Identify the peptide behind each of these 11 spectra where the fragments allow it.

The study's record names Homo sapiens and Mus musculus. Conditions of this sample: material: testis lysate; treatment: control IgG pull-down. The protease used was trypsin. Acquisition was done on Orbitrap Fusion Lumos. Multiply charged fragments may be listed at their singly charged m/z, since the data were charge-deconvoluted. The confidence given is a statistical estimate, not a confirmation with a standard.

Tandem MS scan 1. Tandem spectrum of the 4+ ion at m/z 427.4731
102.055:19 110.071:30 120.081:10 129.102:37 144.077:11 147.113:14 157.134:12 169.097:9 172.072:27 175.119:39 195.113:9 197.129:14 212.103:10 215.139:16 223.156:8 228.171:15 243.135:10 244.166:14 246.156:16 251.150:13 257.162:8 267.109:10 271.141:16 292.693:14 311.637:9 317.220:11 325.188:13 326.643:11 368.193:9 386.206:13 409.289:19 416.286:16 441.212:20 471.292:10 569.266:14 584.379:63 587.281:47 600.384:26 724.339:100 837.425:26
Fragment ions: no assignments
Candidates: unidentified

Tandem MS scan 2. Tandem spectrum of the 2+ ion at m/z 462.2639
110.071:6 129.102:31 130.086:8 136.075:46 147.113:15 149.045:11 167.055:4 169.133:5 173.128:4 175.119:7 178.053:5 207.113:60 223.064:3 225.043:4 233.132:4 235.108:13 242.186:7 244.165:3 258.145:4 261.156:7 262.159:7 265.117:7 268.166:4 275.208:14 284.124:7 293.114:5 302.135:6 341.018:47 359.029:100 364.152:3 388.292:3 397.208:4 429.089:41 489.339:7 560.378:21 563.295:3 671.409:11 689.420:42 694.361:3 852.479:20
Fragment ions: no assignments
Candidates: not identified

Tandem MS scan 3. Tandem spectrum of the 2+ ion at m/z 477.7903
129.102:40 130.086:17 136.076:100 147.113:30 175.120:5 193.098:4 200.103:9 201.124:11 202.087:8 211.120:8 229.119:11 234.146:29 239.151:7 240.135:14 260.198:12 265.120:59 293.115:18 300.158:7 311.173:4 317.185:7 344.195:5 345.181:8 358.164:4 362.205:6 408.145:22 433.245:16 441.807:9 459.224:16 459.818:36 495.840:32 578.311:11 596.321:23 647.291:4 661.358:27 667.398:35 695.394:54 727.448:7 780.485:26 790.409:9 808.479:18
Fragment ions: y_1-H2O (129.102), y_1-NH3 (130.086), y_1 (147.113), b_2-NH3 (211.120), y_2 (260.198), b_6-H2O (578.311), b_6 (596.321), a_7 (667.398), b_7 (695.394), y_7 (727.448), a_8 (780.485), b_8 (808.479)
Candidates:
1) ARPSPSVIK 75%

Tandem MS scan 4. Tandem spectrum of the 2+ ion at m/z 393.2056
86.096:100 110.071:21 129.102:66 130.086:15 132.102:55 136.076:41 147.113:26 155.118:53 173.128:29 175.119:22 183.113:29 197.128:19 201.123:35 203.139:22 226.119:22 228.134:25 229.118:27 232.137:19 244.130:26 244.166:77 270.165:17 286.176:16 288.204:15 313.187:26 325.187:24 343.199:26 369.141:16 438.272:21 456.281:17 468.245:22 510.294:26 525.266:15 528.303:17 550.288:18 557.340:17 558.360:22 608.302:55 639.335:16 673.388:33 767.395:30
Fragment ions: no assignments
Candidates: no reliable match

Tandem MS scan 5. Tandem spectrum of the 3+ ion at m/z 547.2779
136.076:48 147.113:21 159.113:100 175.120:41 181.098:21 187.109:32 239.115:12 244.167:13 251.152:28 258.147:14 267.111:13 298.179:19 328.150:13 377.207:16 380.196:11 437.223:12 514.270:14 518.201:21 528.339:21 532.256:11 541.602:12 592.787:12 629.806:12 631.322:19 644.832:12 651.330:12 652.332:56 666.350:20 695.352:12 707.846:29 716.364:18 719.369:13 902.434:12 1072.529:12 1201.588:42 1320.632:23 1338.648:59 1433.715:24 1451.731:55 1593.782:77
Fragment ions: no assignments
Candidates: no reliable match

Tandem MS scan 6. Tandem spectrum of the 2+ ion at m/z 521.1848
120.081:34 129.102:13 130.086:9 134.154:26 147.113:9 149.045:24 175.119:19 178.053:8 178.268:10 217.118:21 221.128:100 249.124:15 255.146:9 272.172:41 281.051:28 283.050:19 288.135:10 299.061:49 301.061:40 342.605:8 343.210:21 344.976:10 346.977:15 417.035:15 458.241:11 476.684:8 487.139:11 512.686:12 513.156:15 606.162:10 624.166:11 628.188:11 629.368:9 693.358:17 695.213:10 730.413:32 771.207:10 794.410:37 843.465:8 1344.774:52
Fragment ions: no assignments
Candidates: no confident match

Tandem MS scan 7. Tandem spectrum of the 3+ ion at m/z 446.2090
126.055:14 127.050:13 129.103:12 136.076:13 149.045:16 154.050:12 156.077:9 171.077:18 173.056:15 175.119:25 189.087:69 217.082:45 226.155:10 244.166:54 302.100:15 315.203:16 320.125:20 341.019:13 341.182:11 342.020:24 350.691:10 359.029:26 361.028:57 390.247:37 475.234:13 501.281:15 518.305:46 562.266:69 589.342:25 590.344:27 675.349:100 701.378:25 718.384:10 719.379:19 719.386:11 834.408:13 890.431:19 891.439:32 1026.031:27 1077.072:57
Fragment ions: no assignments
Candidates: unknown

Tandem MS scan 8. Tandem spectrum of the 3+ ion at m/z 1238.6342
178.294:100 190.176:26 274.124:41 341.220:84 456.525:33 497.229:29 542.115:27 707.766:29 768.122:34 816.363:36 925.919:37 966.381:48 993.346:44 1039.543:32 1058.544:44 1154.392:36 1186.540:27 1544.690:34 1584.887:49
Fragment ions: no assignments
Candidates: no reliable match

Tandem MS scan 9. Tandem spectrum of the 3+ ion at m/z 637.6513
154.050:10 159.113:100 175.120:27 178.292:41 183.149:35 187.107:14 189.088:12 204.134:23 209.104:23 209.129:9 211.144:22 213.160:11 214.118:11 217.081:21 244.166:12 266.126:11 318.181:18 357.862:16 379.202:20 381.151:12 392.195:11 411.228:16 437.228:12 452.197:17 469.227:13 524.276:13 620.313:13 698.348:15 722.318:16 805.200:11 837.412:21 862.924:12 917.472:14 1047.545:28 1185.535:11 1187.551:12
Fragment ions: no assignments
Candidates: not identified

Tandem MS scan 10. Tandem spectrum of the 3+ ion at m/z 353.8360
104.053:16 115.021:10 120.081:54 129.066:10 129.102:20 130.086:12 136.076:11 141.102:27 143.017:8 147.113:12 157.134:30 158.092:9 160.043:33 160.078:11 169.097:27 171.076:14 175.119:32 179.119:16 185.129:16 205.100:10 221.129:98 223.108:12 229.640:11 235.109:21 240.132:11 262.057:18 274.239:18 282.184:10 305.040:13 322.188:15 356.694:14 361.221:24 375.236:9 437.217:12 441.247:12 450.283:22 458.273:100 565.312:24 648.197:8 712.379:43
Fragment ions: immonium M (104.053), immonium F (120.081), y_1-H2O (129.102), y_1-NH3 (130.086), y_1 (147.113), a_2 (205.100), y_5 2+ (356.694), y_3 (450.283), y_4 (565.312), y_5 (712.379)
Candidates:
1) MTDFDRFK 85%
Share of listed intensity explained: 26%
Bonds covered: 4 of 7

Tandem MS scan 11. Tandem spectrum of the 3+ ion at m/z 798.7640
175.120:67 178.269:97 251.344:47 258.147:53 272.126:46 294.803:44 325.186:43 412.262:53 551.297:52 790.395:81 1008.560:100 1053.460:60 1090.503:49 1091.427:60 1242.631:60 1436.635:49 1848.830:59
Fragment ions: no assignments
Candidates: no peptide assigned